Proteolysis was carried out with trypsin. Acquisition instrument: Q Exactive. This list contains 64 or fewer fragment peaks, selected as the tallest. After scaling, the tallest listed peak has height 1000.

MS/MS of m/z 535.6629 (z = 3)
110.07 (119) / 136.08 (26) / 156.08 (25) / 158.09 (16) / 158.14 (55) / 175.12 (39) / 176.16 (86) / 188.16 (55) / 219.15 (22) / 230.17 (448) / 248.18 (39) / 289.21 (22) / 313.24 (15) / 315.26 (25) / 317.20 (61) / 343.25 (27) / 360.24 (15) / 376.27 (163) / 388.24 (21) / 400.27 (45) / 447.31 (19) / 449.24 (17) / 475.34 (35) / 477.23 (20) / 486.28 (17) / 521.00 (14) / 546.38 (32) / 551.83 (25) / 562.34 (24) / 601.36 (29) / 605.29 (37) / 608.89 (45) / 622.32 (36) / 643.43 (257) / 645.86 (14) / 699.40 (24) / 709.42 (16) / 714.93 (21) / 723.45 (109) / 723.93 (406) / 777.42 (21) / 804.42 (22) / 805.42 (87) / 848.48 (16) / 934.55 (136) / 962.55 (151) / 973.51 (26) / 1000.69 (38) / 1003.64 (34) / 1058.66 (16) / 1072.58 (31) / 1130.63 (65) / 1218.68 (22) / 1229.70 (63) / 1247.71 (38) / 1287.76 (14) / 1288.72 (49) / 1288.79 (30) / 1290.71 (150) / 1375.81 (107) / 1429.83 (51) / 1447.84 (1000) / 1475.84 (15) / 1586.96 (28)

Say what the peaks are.
230.17 intact tag, 289.21 a1, 317.20 b1, 376.27 y1, 449.24 a2, 475.34 y2, 477.23 b2, 546.38 y3, 605.29 b3, 643.43 y4, 934.55 a4, 962.55 b4, 1000.69 y5, 1130.63 b6, 1229.70 b7, 1288.79 y7

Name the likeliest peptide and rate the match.
1) [TMT6plex]-SC[Carbamidomethyl]QK[TMT6plex]PAVK[TMT6plex], very strong

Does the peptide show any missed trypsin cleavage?
There are none.